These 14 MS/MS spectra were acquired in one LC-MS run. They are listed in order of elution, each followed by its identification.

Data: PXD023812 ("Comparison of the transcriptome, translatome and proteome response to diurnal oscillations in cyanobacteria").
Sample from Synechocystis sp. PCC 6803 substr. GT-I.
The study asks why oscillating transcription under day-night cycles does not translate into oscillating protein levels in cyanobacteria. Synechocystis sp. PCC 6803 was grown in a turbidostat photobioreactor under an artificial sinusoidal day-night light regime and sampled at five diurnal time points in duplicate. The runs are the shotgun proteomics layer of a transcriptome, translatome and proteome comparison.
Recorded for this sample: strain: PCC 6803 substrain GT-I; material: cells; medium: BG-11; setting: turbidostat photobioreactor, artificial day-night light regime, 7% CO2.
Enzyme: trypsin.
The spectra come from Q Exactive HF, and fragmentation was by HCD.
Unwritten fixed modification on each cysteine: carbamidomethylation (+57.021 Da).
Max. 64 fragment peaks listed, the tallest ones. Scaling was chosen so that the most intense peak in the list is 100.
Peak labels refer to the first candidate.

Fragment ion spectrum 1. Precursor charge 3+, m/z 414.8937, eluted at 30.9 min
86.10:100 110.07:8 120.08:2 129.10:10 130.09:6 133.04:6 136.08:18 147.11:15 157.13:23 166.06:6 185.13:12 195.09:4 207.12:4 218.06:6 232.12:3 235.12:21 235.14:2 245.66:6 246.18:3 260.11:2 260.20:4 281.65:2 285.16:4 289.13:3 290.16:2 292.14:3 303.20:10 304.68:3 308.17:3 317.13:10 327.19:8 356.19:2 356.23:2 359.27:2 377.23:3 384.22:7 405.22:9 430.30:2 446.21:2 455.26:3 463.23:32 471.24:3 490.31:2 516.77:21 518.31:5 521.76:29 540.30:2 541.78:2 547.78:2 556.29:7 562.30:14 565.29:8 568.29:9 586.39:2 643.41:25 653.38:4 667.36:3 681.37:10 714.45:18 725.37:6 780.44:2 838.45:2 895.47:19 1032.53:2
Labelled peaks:
* 86.10 = Imm-L/I
* 110.07 = Imm-H
* 129.10 = y1-H2O
* 130.09 = y1-NH3
* 133.04 = Imm-C(cam)
* 136.08 = Imm-Y
* 147.11 = y1
* 195.09 = internal HG
* 207.12 = internal PH-CO
* 218.06 = internal CG
* 232.12 = y4^2
* 235.12 = internal PH
* 246.18 = y2
* 260.11 = internal VC
* 281.65 = y5^2
* 292.14 = internal PHG
* 303.20 = y3
* 308.17 = internal HGL
* 317.13 = internal VCG
* 377.23 = a4
* 405.22 = b4
* 446.21 = y4-NH3
* 463.23 = y4
* 471.24 = internal HGLY
* 490.31 = a5
* 516.77 = y9^2
* 518.31 = b5
* 562.30 = y5
* 565.29 = y10^2
* 568.29 = internal PHGLY
* 653.38 = a6
* 667.36 = internal PHGLYV
* 681.37 = b6
* 725.37 = y6
* 780.44 = b7
* 838.45 = y7
* 895.47 = y8
* 1032.53 = y9
Candidate peptides:
1) IPHGLYVCGVK, 99%
Formula: C57H91N15O14S
Theoretical neutral mass: 1241.6591 Da
Share of listed intensity explained: 69%

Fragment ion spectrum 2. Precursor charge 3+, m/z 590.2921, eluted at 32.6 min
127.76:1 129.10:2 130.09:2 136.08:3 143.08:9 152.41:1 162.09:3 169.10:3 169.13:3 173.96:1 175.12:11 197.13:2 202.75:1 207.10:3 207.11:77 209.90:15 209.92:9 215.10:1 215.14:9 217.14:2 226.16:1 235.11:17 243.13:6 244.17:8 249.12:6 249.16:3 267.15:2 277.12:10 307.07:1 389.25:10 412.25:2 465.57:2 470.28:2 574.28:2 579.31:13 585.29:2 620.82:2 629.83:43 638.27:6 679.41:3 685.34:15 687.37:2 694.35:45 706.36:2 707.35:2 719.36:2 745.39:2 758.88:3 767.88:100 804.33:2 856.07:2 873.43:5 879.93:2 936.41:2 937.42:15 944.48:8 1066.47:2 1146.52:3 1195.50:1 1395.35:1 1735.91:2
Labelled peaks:
* 175.12 = y1
* 197.13 = internal TL-H2O
* 207.11 = a2
* 215.14 = internal TL
* 235.11 = b2
* 249.12 = internal FE-CO
* 277.12 = internal FE
* 389.25 = y3
* 579.31 = y10^2
* 620.82 = y11-H2O^2
* 629.83 = y11^2
* 685.34 = y12-H2O^2
* 694.35 = y12^2
* 719.36 = y6
* 758.88 = y13-H2O^2
* 767.88 = y13^2
* 944.48 = y8
Candidate peptides:
1) SFFETGRPQSQDTLR, 99%
Formula: C76H117N23O26
Theoretical neutral mass: 1767.8540 Da
Share of listed intensity explained: 72%

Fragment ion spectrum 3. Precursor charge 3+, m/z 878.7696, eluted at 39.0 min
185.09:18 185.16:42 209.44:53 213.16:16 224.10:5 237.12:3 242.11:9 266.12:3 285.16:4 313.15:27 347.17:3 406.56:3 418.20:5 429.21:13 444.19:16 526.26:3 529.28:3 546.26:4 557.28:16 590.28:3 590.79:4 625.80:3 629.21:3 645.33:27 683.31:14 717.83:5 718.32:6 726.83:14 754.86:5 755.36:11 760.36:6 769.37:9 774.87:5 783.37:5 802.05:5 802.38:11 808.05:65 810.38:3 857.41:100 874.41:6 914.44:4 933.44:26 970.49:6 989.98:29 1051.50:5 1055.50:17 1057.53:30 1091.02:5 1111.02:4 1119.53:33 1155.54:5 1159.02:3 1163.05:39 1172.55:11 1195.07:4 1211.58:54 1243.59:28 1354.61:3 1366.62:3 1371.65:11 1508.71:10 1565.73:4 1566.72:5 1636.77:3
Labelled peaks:
* 185.09 = internal PS
* 185.16 = a2
* 213.16 = b2
* 224.10 = internal PSG-H2O
* 242.11 = internal PSG
* 266.12 = internal QH
* 313.15 = internal PSGA
* 347.17 = y3
* 418.20 = y4
* 429.21 = y8^2
* 444.19 = internal PSGAM
* 546.26 = y5
* 557.28 = internal PSGAMI
* 645.33 = y6
* 754.86 = y14^2
* 760.36 = y7
* 808.05 = y23^3
* 810.38 = y15-NH3^2
* 857.41 = y8
* 874.41 = y16-NH3^2
* 933.44 = y17^2
* 970.49 = y9
* 989.98 = y18^2
* 1055.50 = y19^2
* 1057.53 = y10
* 1091.02 = y20^2
* 1111.02 = y21-NH3^2
* 1119.53 = y21^2
* 1155.54 = y11-NH3
* 1163.05 = y22^2
* 1172.55 = y11
* 1211.58 = y23^2
* 1243.59 = y12
* 1354.61 = y13-NH3
* 1371.65 = y13
* 1508.71 = y14
* 1636.77 = y15
Candidate peptides:
1) LVPSGAMITQQHQADSLPDVQAGDR, 99%
Formula: C110H180N34O39S
Theoretical neutral mass: 2633.2868 Da
Share of listed intensity explained: 78%

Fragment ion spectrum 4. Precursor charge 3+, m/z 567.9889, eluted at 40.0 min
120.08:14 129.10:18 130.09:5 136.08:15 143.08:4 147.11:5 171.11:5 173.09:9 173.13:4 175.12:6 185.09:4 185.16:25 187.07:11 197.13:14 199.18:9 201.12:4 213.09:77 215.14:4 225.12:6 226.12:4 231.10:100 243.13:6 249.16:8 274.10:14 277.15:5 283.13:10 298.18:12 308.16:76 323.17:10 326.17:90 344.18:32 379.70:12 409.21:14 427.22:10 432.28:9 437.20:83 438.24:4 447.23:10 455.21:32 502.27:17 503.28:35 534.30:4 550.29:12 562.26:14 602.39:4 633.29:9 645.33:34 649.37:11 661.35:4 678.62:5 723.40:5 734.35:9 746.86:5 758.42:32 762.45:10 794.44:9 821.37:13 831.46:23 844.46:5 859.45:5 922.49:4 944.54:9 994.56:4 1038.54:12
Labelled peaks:
* 120.08 = Imm-F
* 129.10 = y1-H2O
* 130.09 = y1-NH3
* 147.11 = y1
* 201.12 = y2-NH3
* 323.17 = b6^2
* 432.28 = y4
* 602.39 = y6
* 645.33 = b6
* 758.42 = b7
* 831.46 = y8
* 944.54 = y9
Candidate peptides:
1) KFGSPQIINDGITIAK, 90%
Formula: C77H128N20O23
Theoretical neutral mass: 1700.9461 Da
Share of listed intensity explained: 15%

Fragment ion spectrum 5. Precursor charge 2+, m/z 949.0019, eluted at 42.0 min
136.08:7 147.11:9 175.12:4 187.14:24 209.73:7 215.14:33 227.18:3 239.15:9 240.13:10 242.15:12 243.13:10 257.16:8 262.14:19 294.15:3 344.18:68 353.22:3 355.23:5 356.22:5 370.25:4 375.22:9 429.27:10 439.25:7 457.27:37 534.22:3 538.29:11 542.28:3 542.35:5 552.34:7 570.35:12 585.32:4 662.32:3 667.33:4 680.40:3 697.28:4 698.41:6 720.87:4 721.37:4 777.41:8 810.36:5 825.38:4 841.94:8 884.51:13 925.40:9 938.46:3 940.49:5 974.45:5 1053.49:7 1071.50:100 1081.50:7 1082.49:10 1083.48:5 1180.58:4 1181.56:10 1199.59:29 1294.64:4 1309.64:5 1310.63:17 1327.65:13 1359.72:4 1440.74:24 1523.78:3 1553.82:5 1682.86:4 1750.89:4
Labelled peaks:
* 136.08 = Imm-Y
* 147.11 = y1
* 187.14 = a2
* 215.14 = b2
* 227.18 = internal IL
* 242.15 = internal LQ
* 243.13 = internal LE
* 257.16 = internal QK
* 262.14 = y2
* 344.18 = b3
* 355.23 = internal ILQ
* 356.22 = internal LEI
* 370.25 = internal LQK
* 375.22 = y3
* 429.27 = a4
* 439.25 = b4-H2O
* 457.27 = b4
* 534.22 = internal PGSYE
* 538.29 = y4
* 542.35 = a5
* 552.34 = b5-H2O
* 570.35 = b5
* 667.33 = y5
* 680.40 = b6-H2O
* 697.28 = internal PGSYEY
* 698.41 = b6
* 720.87 = y12^2
* 721.37 = y12^2 13C
* 777.41 = y13^2
* 841.94 = y14^2
* 940.49 = p-NH3^2
* 974.45 = y8
* 1053.49 = y9-H2O
* 1071.50 = y9
* 1199.59 = y10
* 1309.64 = y11-H2O
* 1310.63 = y11-NH3
* 1327.65 = y11
* 1359.72 = b12
* 1440.74 = y12
* 1553.82 = y13
* 1682.86 = y14
* 1750.89 = b15
Candidate peptides:
1) TLEILQKPGSYEYLDK, 99%
Formula: C87H137N19O28
Theoretical neutral mass: 1895.9880 Da
Share of listed intensity explained: 82%

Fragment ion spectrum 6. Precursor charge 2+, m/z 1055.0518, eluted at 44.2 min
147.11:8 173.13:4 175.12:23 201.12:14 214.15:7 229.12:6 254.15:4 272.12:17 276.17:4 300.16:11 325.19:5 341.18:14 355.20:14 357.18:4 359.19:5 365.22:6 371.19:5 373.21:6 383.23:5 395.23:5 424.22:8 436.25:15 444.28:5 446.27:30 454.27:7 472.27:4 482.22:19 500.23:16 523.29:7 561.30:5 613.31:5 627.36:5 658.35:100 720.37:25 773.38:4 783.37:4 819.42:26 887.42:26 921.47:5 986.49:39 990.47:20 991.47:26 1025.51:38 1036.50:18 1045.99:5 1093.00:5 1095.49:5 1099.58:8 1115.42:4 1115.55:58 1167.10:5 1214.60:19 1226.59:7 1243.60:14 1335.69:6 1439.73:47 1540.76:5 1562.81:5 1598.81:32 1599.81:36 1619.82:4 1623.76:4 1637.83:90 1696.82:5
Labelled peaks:
* 173.13 = a2
* 175.12 = y1
* 201.12 = b2
* 254.15 = b3-H2O
* 325.19 = internal PVQ
* 341.18 = b4-H2O
* 359.19 = b4
* 373.21 = internal TASL
* 395.23 = internal PTPV
* 444.28 = a5
* 454.27 = b5-H2O
* 472.27 = b5
* 523.29 = internal PTPVQ
* 627.36 = y5
* 720.37 = y12^2
* 819.42 = y14^2
* 1115.55 = y9
* 1226.59 = y10-NH3
* 1243.60 = y10
* 1439.73 = y12
* 1540.76 = y13
* 1619.82 = y14-H2O
* 1637.83 = y14
Candidate peptides:
1) VTASLPTPVQPEFDTTIHR, 99%
Formula: C94H149N25O30
Theoretical neutral mass: 2108.0902 Da
Share of listed intensity explained: 39%

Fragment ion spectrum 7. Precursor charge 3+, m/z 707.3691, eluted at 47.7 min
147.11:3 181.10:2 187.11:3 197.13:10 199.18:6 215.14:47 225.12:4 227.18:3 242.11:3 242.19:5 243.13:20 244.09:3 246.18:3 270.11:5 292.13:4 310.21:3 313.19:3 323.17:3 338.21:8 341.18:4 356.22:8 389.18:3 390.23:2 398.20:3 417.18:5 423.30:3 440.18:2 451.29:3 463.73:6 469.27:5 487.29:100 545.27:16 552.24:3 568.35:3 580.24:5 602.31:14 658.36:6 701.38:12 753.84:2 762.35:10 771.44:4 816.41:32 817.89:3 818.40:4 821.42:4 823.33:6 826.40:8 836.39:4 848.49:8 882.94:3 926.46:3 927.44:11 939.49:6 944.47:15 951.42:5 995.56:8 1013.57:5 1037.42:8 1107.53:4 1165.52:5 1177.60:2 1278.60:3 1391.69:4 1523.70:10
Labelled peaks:
* 147.11 = y1
* 187.11 = y4-NH3^2
* 199.18 = internal II-CO
* 215.14 = a2
* 225.12 = b2-H2O
* 227.18 = internal II
* 242.11 = internal PGS
* 242.19 = internal IK
* 243.13 = b2
* 244.09 = internal QD
* 246.18 = y2
* 270.11 = internal PGD
* 292.13 = internal YQ
* 338.21 = b3-H2O
* 341.18 = internal PGSV
* 356.22 = b3
* 390.23 = y4
* 398.20 = internal KPGD
* 417.18 = internal PGDF
* 451.29 = b4-H2O
* 463.73 = y9-H2O^2
* 469.27 = y5-H2O
* 487.29 = y5
* 580.24 = internal PGDFY
* 602.31 = y6
* 701.38 = y7
* 753.84 = y14-NH3^2
* 762.35 = y14^2
* 816.41 = y8
* 817.89 = y15-NH3^2
* 826.40 = y15^2
* 848.49 = b8-H2O
* 882.94 = y16^2
* 926.46 = y9-H2O
* 927.44 = y9-NH3
* 939.49 = y17^2
* 944.47 = y9
* 995.56 = b9-H2O
* 1013.57 = b9
* 1107.53 = y10
* 1523.70 = y14
Candidate peptides:
1) EIIIKPGDFYQDVDPGSVK, 99%
Formula: C97H150N22O31
Theoretical neutral mass: 2119.0837 Da
Share of listed intensity explained: 80%

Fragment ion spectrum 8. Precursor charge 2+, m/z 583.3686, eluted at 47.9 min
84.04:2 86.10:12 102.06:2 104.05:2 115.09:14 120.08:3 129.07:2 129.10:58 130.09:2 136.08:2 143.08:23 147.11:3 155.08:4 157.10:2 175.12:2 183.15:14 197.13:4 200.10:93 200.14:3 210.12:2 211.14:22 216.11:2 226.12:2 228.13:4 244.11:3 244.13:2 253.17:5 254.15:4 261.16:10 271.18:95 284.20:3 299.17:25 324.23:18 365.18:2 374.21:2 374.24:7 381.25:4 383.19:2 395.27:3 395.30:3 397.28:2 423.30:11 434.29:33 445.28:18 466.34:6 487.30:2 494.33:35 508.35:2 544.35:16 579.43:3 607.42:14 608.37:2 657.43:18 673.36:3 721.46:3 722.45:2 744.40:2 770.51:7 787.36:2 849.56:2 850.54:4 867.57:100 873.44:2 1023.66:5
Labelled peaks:
* 86.10 = Imm-L/I
* 115.09 = a2
* 129.07 = internal AG
* 129.10 = y1-H2O
* 130.09 = y1-NH3
* 143.08 = b2
* 147.11 = y1
* 157.10 = internal GV
* 183.15 = internal PL-CO
* 197.13 = internal VP
* 200.10 = b3
* 200.14 = internal IN-CO
* 211.14 = internal PL
* 228.13 = internal IN
* 244.13 = y2-NH3
* 254.15 = internal GVP
* 261.16 = y2
* 271.18 = a4
* 284.20 = internal IVA
* 299.17 = b4
* 324.23 = internal PLI
* 374.24 = y3
* 397.28 = internal LIVA
* 423.30 = internal VPLI
* 434.29 = y8^2
* 445.28 = y4
* 494.33 = internal PLIVA
* 544.35 = y5
* 607.42 = internal PLIVAI
* 657.43 = y6
* 721.46 = b8
* 770.51 = y7
* 850.54 = y8-NH3
* 867.57 = y8
* 1023.66 = y10
Candidate peptides:
1) AAGVPLIVAINK, 99%
Formula: C54H96N14O14
Theoretical neutral mass: 1164.7230 Da
Share of listed intensity explained: 90%

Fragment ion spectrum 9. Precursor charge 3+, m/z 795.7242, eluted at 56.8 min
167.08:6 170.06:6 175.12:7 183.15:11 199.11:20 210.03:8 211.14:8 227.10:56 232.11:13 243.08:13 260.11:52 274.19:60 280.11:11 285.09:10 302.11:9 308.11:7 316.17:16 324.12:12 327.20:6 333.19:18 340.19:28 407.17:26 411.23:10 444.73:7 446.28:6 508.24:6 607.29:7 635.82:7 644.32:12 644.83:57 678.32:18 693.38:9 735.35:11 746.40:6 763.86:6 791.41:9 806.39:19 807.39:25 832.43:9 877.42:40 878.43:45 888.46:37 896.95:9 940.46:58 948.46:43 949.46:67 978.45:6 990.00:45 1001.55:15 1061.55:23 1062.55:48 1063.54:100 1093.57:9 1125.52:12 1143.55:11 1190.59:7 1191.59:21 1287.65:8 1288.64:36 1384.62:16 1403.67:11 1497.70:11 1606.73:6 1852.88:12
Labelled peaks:
* 175.12 = y1
* 232.11 = a2
* 260.11 = b2
* 274.19 = y2
* 407.17 = b3
* 444.73 = y8^2
* 607.29 = y5
* 678.32 = y6
* 693.38 = y12^2
* 791.41 = y7
* 832.43 = y14^2
* 888.46 = y8
* 896.95 = y15^2
* 940.46 = y16^2
* 990.00 = y17^2
* 1001.55 = y9
* 1063.54 = y18^2
* 1143.55 = y19^2
* 1384.62 = b11
* 1497.70 = b12
Candidate peptides:
1) VCFVSEYDRIDLPLASMDVR, 99%
Formula: C104H165N27O33S2
Theoretical neutral mass: 2384.1505 Da
Share of listed intensity explained: 39%

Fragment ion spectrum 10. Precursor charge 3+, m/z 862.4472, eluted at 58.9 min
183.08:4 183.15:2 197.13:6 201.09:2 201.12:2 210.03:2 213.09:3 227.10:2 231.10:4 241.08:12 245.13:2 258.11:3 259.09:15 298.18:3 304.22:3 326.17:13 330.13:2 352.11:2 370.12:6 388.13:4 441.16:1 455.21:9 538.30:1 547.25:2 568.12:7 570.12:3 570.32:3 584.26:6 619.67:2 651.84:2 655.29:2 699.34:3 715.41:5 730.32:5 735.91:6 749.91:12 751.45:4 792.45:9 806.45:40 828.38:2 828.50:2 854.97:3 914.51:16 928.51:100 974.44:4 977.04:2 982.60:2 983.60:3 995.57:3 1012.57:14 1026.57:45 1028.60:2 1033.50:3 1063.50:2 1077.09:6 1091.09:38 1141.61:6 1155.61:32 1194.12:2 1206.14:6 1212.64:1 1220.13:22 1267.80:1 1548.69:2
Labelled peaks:
* 183.08 = internal EA-H2O
* 197.13 = internal PV
* 201.09 = internal EA
* 201.12 = b2
* 231.10 = internal EE-CO
* 241.08 = internal EE-H2O
* 245.13 = internal PF
* 258.11 = y3-H2O
* 259.09 = internal EE
* 326.17 = internal PVE
* 330.13 = internal EEA
* 370.12 = internal EEE-H2O
* 388.13 = internal EEE
* 455.21 = internal PVEE
* 584.26 = internal PVEEE
* 651.84 = b11^2
* 655.29 = internal PVEEEA
* 699.34 = internal PFPVEE
* 730.32 = y7
* 749.91 = b13^2
* 806.45 = b14^2
* 854.97 = b15^2
* 928.51 = b16^2
* 974.44 = y9
* 977.04 = b17^2
* 1026.57 = b18^2
* 1033.50 = b9
* 1091.09 = b19^2
* 1155.61 = b20^2
* 1220.13 = b21^2
Candidate peptides:
1) LSEEVFRGDRLPVLPFPVEEEAG, 99%
Formula: C117H181N29O37
Theoretical neutral mass: 2584.3173 Da
Share of listed intensity explained: 76%

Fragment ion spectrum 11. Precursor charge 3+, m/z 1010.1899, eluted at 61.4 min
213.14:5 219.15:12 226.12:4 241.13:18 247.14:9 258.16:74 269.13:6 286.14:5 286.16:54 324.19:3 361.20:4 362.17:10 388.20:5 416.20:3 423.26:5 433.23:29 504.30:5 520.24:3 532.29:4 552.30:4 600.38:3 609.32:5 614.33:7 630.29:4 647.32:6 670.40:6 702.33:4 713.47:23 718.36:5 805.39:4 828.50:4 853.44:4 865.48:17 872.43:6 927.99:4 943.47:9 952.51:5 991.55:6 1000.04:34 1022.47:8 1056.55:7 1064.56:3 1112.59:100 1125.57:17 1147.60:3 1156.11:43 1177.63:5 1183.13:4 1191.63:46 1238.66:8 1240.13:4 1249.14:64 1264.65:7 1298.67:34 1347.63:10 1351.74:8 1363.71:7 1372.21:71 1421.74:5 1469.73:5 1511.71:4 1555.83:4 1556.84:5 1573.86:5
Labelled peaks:
* 219.15 = internal VF-CO
* 226.12 = internal PQ
* 247.14 = internal VF
* 258.16 = a2
* 286.14 = internal VDA
* 286.16 = b2
* 362.17 = internal FVD
* 433.23 = b3
* 504.30 = a4
* 532.29 = b4
* 600.38 = y6
* 647.32 = b5
* 713.47 = y7
* 718.36 = b6
* 805.39 = b7
* 828.50 = y8
* 865.48 = y16^2
* 991.55 = y9
* 1000.04 = y19^2
* 1112.59 = y21^2
* 1147.60 = y22-NH3^2
* 1156.11 = y22^2
* 1177.63 = y11
* 1191.63 = y23^2
* 1240.13 = y24-H2O^2
* 1249.14 = y24^2
* 1264.65 = y12
* 1298.67 = y25^2
* 1372.21 = y26^2
* 1421.74 = y27^2
* 1556.84 = y15-NH3
* 1573.86 = y15
Candidate peptides:
1) WVFVDASPQPGDRPIVSGEYDLGALIAR, 99%
Formula: C138H210N36O41
Theoretical neutral mass: 3027.5454 Da
Share of listed intensity explained: 78%

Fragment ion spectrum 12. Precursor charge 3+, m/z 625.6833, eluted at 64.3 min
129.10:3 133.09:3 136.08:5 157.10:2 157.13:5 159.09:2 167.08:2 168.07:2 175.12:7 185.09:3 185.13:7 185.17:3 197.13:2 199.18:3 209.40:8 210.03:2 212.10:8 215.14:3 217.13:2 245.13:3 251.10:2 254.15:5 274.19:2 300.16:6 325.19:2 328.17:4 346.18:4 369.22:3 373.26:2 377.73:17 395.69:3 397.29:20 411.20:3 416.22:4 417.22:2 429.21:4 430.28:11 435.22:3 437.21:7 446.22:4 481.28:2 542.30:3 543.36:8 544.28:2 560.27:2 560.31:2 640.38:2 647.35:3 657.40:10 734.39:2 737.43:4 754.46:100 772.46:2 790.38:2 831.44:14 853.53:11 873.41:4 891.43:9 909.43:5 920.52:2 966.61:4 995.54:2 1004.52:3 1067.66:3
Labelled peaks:
* 129.10 = internal GV-CO
* 136.08 = Imm-Y
* 157.10 = internal GV
* 157.13 = a2
* 175.12 = y1
* 185.13 = b2
* 197.13 = internal VP
* 212.10 = internal PN
* 215.14 = internal TL
* 217.13 = internal PF-CO
* 245.13 = internal PF
* 274.19 = y2
* 300.16 = b3
* 325.19 = internal PNL
* 328.17 = internal PFT-H2O
* 346.18 = internal PFT
* 369.22 = y7-NH3^2
* 373.26 = y3
* 377.73 = y7^2
* 430.28 = y4
* 481.28 = internal PNLGV
* 543.36 = y5
* 560.27 = b5
* 560.31 = internal PFTTL
* 640.38 = y6-NH3
* 657.40 = y6
* 737.43 = y7-NH3
* 754.46 = y7
* 790.38 = b7-H2O
* 853.53 = y8
* 891.43 = b8-H2O
* 909.43 = b8
* 966.61 = y9
* 1004.52 = b9-H2O
* 1067.66 = y10
Candidate peptides:
1) IADYPFTTLVPNLGVVR, 99%
Formula: C88H139N21O24
Theoretical neutral mass: 1874.0302 Da
Share of listed intensity explained: 69%

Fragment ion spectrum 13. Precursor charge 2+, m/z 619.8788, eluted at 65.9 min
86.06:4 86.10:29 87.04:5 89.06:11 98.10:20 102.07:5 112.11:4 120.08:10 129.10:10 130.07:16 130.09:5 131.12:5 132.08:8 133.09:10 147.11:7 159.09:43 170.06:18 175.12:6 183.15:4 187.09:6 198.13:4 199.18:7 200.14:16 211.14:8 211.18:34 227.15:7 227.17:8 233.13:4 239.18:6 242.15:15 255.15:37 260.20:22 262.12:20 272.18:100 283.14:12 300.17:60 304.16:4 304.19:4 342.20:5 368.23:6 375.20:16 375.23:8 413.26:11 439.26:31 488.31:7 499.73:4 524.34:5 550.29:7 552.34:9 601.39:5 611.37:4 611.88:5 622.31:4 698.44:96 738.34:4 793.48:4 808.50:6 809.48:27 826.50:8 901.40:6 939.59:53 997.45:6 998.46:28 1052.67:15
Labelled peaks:
* 86.10 = Imm-L/I
* 129.10 = y1-H2O
* 130.09 = y1-NH3
* 147.11 = y1
* 159.09 = Imm-W
* 183.15 = internal PL-CO
* 199.18 = internal LL-CO
* 211.14 = internal PL
* 227.17 = internal LL
* 242.15 = internal LQ
* 260.20 = y2
* 272.18 = a2
* 300.17 = b2
* 342.20 = internal LLD
* 375.23 = y3
* 413.26 = b3
* 439.26 = internal PLLD
* 488.31 = y4
* 552.34 = internal PLLDL
* 601.39 = y5
* 611.37 = p-NH3^2
* 698.44 = y6
* 808.50 = y7-H2O
* 809.48 = y7-NH3
* 826.50 = y7
* 939.59 = y8
* 1052.67 = y9
Candidate peptides:
1) WLLQPLLDLK, 99%
Formula: C61H99N13O14
Theoretical neutral mass: 1237.7434 Da
Share of listed intensity explained: 62%

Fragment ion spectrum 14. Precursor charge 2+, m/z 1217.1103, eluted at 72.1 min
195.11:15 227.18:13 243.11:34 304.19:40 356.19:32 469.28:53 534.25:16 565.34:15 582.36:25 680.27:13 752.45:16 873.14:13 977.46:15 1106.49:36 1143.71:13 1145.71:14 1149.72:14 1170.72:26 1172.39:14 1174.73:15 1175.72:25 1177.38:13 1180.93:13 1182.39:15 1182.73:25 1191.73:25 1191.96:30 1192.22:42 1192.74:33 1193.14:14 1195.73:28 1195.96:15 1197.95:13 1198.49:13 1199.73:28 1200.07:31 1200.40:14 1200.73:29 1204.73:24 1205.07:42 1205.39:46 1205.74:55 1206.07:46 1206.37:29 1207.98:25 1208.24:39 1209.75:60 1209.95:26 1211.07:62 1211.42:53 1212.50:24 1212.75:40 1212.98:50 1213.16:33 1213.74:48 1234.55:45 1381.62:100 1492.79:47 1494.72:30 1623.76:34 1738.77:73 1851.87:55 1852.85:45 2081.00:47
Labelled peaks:
* 227.18 = b2
* 356.19 = internal LNQ
* 469.28 = b4
* 534.25 = y4
* 565.34 = b5-NH3
* 582.36 = b5
* 977.46 = y8
* 1106.49 = y9
* 1234.55 = y10
* 1381.62 = y11
* 1494.72 = y12
* 1623.76 = y13
* 1738.77 = y14
* 1851.87 = y15
Candidate peptides:
1) ILNQLIDELFQEDQSLTEER, 99%
Formula: C105H169N27O39
Theoretical neutral mass: 2432.2071 Da
Share of listed intensity explained: 27%